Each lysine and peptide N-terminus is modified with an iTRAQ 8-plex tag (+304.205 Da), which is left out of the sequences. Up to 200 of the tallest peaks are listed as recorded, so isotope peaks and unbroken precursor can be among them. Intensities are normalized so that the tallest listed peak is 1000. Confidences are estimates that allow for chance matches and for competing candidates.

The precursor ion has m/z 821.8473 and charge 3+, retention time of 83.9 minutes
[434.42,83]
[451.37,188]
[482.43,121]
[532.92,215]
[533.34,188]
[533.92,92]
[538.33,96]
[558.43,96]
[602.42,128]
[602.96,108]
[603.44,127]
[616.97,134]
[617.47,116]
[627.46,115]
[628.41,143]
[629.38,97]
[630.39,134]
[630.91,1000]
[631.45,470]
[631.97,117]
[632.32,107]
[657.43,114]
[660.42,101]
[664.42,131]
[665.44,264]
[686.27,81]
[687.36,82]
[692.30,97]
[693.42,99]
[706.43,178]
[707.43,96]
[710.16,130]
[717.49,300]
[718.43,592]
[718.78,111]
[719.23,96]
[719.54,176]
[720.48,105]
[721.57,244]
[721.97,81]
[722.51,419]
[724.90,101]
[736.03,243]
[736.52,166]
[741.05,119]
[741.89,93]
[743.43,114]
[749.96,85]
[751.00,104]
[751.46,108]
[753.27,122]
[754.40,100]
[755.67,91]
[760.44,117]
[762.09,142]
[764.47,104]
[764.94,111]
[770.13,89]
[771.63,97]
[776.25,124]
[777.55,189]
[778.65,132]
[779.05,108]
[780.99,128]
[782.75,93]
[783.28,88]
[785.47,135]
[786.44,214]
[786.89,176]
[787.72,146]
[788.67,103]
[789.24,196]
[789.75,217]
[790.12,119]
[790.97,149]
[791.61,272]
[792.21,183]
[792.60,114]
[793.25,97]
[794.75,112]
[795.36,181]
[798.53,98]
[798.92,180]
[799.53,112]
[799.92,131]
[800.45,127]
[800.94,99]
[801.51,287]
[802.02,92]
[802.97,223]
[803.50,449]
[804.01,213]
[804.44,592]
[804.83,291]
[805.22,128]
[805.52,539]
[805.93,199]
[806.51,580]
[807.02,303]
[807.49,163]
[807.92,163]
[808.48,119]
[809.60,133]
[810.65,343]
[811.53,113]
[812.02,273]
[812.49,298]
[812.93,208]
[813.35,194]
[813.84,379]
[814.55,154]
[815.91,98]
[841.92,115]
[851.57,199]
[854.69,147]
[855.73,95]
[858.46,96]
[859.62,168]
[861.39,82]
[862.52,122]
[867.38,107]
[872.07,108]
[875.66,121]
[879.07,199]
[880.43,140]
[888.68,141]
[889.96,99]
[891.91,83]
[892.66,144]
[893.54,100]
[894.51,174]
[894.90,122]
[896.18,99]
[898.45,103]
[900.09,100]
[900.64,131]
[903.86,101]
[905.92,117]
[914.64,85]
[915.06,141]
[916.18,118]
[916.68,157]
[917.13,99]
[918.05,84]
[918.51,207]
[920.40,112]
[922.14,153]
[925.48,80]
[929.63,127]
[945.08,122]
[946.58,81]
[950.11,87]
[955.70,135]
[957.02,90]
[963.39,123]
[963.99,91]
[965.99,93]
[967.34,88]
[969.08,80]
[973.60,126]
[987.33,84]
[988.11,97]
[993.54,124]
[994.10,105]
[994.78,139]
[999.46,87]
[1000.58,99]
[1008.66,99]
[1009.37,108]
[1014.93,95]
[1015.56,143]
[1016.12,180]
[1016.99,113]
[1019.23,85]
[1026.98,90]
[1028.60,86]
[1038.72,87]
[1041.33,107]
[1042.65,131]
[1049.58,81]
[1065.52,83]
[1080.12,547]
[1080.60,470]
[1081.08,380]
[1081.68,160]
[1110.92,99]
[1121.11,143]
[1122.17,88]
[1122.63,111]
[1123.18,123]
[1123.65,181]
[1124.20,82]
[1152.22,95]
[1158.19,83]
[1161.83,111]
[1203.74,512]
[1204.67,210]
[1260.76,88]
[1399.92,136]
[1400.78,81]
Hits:
#1 EVVKPVPITSPAVSK | almost certain
Modifications: only the fixed ones
Precursor mass error: -1.6 ppm
Matched intensity: 9%
Organism: Rattus norvegicus
Neutral mass: 2462.520 Da
Marked peaks: 451.37 (y1), 533.34 (b2), 538.33 (y2), 630.91 (b6++), 892.66 (y6), 893.54 (y6 isotope), 993.54 (y7), 1161.83 (b5), 1203.74 (y9), 1204.67 (y9 isotope), 1260.76 (b6), 1399.92 (y11), 1400.78 (y11 isotope)

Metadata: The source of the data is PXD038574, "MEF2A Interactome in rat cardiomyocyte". Taxonomy: Rattus norvegicus. Experimental condition: strain: Sprague Dawley; material: primary neonatal cardiomyocytes; treatment: anti-Flag immunoprecipitation; medium: DMEM/F12 with 10% fetal bovine serum; mixed conditions: 3 Flag-MEF2A transfected and 3 non-transfected control IPs. Enzyme used for proteolysis: trypsin. Mass spectrometer Orbitrap Fusion, fragmentation CID. Expect fragment mass errors of up to 0.5 m/z.